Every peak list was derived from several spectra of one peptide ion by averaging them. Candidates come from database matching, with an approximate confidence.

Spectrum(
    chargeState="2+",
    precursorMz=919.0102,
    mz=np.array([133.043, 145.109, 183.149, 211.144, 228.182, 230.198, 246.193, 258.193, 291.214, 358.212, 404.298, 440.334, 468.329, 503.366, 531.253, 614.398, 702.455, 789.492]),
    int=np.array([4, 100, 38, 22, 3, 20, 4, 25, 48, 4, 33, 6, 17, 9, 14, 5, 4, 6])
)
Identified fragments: 133.043 C(cam) immonium, 145.109 intact tag, 183.149 internal PL-CO, 211.144 internal PL, 230.198 a1, 258.193 b1, 291.214 y1, 358.212 internal PLF, 404.298 y2, 440.334 a3, 468.329 b3, 503.366 y3, 614.398 y4-NH3, 702.455 y5, 789.492 y6
Candidate: (itraq4)-LPLFGC(cam)TDSAQVLK(itraq4) (confidence 99%)
Modified residues: an iTRAQ 4-plex tag on the N-terminus, carbamidomethylation on C6 and an iTRAQ 4-plex tag on K14
Elemental formula: C77[13C]6H137N19[15N]2O23S
Calculated monoisotopic mass: 1836.0059 Da
Matched intensity: 94%
Stretches of unproven order: P2-L3, F4-D8, A10-Q11

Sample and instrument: Sample: Arabidopsis thaliana. Fragmentation used: HCD.